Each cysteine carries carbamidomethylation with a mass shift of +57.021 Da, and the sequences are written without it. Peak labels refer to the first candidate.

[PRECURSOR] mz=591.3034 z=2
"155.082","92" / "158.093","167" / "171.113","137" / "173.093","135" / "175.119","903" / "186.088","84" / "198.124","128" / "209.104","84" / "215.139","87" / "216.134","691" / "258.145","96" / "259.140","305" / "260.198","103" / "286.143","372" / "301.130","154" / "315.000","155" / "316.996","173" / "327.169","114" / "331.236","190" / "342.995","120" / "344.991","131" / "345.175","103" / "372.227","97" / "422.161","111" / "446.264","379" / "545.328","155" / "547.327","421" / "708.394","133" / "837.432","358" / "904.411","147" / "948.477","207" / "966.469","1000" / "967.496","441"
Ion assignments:
- y2, 260.198
- y3, 331.236
- y4, 446.264
- y5, 545.328
- y6, 708.394
- y7, 837.432
- y8, 966.469
- b2, 216.134
- b3, 345.175
- y8-H2O, 948.477
- b2-H2O, 198.124
- b3-H2O, 327.169
- b8-H2O, 904.411
- internal KE, 258.145
Proposed peptide: SKEEYVDAIK [99%]
Mods: none
Molecular formula: C52H84N12O19
Calculated monoisotopic mass: 1180.5976 Da
Precursor error: -4.5 ppm
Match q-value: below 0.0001
Neutral mass: 1180.592 Da
Order not shown by the fragments: S1-K2, I9-K10

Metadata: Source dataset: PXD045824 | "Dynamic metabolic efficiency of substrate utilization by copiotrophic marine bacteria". The study's record names Alteromonas macleodii and Ruegeria pomeroyi DSS-3. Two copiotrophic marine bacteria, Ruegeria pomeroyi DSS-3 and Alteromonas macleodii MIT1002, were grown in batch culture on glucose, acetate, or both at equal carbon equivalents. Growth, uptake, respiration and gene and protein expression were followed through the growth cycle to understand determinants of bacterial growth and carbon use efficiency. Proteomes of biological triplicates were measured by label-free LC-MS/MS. Sample details: strain: DSS-3; material: cells; medium: acetate. Enzyme: trypsin. The data come from Orbitrap Fusion.